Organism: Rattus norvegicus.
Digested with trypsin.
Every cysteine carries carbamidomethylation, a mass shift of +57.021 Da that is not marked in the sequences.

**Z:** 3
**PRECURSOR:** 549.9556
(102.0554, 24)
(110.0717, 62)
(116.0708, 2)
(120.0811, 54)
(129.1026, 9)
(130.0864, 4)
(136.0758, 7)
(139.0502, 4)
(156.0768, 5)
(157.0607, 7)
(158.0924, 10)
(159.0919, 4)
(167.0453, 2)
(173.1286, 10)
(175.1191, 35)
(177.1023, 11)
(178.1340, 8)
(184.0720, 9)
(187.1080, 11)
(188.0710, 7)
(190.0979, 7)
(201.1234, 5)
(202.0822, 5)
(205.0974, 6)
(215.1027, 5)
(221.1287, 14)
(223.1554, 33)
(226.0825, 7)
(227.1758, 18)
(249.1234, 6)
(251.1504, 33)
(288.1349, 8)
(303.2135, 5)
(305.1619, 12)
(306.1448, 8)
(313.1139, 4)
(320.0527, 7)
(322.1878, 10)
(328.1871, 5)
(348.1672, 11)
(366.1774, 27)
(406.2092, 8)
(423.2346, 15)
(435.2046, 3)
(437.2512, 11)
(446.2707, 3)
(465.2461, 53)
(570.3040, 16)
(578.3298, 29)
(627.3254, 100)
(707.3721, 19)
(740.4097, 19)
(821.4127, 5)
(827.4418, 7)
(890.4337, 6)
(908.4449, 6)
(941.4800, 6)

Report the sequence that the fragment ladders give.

The precursor, m/z 549.9556 with charge state 3+, has neutral mass 1646.845 Da.

Series: y; read from: C-terminus; start: water plus a proton (19.018):
y1 175.1191: +156.1013 = R
y2 322.1878: +147.0687 = F
y3 423.2346: +101.0468 = T
y4 570.3040: +147.0694 = F
y5 627.3254: +57.0214 = G
y6 740.4097: +113.0843 = L/I
y7 827.4418: +87.0321 = S
y8 941.4800: +114.0382 = N
Last y ion to MH+: 706.37 = an unread stretch

The b ions, taken from the N-terminus, build up from a proton (1.007):
b2 251.1504: +250.1431 = a gap that could be H + L/I
b3 366.1774: +115.0270 = D
b4 465.2461: +99.0687 = V
b5 578.3298: +113.0837 = L/I
b6 707.3721: +129.0423 = E
b7 821.4127: +114.0406 = N
b8 908.4449: +87.0322 = S

From these steps alone: [250.1431 Da]DVLENSLGFTFR. Mass does not tell L from I, so L stands for either.

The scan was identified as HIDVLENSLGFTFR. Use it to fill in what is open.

250.1431 Da is HI, whose residues add up to 250.143.
Peptide mass: 1646.842 Da (calculated).

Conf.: confident
Explained peaks: 627.3254 -> y5 | 110.0717 -> immonium H | 120.0811 -> immonium F | 465.2461 -> b4 | 175.1191 -> y1 | 223.1554 -> a2 | 251.1504 -> b2 | 578.3298 -> b5 | 366.1774 -> b3 | 102.0554 -> immonium E | 740.4097 -> y6 | 707.3721 -> b6 | 570.3040 -> y4 | 423.2346 -> y3 | 221.1287 -> int FT-CO | 305.1619 -> y2-NH3 | 177.1023 -> int GF-CO | 348.1672 -> b3-H2O | 437.2512 -> a4 | 187.1080 -> int DV-CO | 158.0924 -> y1-NH3 | 322.1878 -> y2 | 173.1286 -> int SL-CO | 184.0720 -> int NS-H2O | 306.1448 -> int GFT | 406.2092 -> y3-NH3 | 288.1349 -> int GFT-H2O | 827.4418 -> y7 | 890.4337 -> b8-H2O | 205.0974 -> int GF | 249.1234 -> int FT | 941.4800 -> y8 | 908.4449 -> b8 | 215.1027 -> int DV | 202.0822 -> int NS | 821.4127 -> b7 | 328.1871 -> int IDV | 201.1234 -> int SL